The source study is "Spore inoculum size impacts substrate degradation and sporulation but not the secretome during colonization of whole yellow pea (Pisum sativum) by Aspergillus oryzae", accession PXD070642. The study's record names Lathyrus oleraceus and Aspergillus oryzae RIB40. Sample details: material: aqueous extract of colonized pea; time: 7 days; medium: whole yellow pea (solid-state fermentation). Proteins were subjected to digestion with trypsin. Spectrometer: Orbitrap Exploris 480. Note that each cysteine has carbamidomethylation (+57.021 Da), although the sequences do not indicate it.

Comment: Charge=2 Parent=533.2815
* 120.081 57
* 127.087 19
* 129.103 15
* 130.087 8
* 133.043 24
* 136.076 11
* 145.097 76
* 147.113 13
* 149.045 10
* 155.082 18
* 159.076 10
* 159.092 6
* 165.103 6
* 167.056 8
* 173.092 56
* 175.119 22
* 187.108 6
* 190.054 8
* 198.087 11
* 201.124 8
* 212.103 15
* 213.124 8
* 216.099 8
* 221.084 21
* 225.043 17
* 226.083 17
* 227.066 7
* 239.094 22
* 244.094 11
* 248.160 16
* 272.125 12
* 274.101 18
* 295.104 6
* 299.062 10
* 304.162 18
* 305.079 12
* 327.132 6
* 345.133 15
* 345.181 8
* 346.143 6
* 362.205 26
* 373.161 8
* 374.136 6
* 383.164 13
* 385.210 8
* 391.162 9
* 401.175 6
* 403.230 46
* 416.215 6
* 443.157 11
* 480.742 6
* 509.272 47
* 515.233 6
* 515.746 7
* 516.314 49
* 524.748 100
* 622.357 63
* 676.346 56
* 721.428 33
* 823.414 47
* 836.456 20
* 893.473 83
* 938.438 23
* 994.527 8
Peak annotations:
mz,ion
120.081,imm(F)
129.103,y1-18
130.087,y1-17
145.097,a2
147.113,y1
155.082,b2-18
159.076,int. TG
173.092,b2
198.087,int. NT-18
212.103,b3-18
216.099,int. NT
248.160,y2
272.125,int. GDV
327.132,b4-18
345.181,y3-17
362.205,y3
385.210,int. GDVL
509.272,y4
622.357,y5
721.428,y6
836.456,y7
893.473,y8
994.527,y9
Potential peptides: {"ATGDVLFNTK": "very strong, 99%"}
Modifications: none
Monoisotopic mass: 1064.5502 Da
Error: -1.7 ppm
Explained intensity: 46%
Backbone bonds with an ion: 9 of 9
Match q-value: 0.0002
Protein: Alpha-glucosidase (agdA, Q12558)
Protein's organism: Aspergillus oryzae
Residues whose order the peaks leave open: none